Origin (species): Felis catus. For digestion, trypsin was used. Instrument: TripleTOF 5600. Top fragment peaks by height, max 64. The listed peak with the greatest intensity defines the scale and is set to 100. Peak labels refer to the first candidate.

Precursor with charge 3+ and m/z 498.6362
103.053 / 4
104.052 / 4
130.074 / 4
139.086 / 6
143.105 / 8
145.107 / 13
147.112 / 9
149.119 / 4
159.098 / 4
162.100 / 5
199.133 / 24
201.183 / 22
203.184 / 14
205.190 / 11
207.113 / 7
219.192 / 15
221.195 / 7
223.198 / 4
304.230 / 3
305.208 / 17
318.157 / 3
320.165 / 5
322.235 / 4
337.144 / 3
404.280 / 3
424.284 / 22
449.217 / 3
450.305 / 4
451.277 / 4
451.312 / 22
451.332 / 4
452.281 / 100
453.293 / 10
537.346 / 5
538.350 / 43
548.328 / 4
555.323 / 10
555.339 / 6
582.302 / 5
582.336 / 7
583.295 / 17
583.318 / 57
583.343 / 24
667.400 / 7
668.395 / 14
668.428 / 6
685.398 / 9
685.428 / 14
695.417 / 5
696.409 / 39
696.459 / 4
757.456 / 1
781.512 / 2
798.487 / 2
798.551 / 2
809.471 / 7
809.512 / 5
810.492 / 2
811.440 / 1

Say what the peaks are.
y1 +K(itraq8) (451.312), y2 +S (538.350), y3 +F (685.428), y4 +L (798.487), b1 +(itraq8)-F (452.281), b2 +M (583.318), b3 +L (696.409), y3-H2O (667.400), y3-NH3 (668.395), a1 (424.284), a2 (555.323), Imm-M (104.052)

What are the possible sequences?
(itraq8)-FMLLFSK(itraq8) (confidence 0.99)